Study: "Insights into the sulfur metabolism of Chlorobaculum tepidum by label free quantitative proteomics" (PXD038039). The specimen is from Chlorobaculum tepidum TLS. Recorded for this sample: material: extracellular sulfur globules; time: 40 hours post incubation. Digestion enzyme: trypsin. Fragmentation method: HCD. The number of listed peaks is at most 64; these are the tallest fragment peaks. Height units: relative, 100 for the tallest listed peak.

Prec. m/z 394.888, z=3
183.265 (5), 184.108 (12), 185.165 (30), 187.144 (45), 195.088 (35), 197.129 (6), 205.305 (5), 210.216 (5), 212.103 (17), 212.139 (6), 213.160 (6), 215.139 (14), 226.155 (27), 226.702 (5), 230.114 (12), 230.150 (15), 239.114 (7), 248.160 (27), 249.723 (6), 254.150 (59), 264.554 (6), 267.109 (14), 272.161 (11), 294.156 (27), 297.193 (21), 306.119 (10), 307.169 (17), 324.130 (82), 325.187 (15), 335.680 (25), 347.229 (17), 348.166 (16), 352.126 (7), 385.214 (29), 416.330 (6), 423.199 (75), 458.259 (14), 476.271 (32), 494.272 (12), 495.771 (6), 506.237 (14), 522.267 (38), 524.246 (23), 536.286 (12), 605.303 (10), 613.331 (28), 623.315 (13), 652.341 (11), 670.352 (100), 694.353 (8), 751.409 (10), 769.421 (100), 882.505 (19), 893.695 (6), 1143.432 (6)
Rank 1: AAGTIVGHEVTK
Chance of being right: 99%
Monoisotopic mass: 1181.6404 Da | Intensity explained: 62% | Bond coverage: 7 of 11 | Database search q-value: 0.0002 | Taxon: Chlorobaculum tepidum | Precursor neutral mass: 1181.642 Da
Fragment assignments:
183.265 5 n/a
184.108 12 n/a
185.165 30 n/a
187.144 45 n/a
195.088 35 n/a
197.129 6 n/a
205.305 5 n/a
210.216 5 n/a
212.103 17 int(AGT-18)
212.139 6 n/a
213.160 6 n/a
215.139 14 n/a
226.155 27 n/a
226.702 5 n/a
230.114 12 int(AGT)
230.150 15 y2-18
239.114 7 n/a
248.160 27 y2
249.723 6 n/a
254.150 59 int(GTI-18)
264.554 6 n/a
267.109 14 n/a
272.161 11 int(GTI)
294.156 27 int(VGH)
297.193 21 n/a
306.119 10 int(GHE-18)
307.169 17 y5(2+)
324.130 82 int(GHE)
325.187 15 n/a
335.680 25 y6(2+)
347.229 17 y3
348.166 16 n/a
352.126 7 n/a
385.214 29 y7(2+)
416.330 6 n/a
423.199 75 int(VGHE)
458.259 14 y4-18
476.271 32 y4
494.272 12 n/a
495.771 6 n/a
506.237 14 n/a
522.267 38 n/a
524.246 23 n/a
536.286 12 n/a
605.303 10 n/a
613.331 28 y5
623.315 13 n/a
652.341 11 y6-18
670.352 100 y6
694.353 8 n/a
751.409 10 y7-18
769.421 100 y7
882.505 19 y8
893.695 6 n/a
1143.432 6 n/a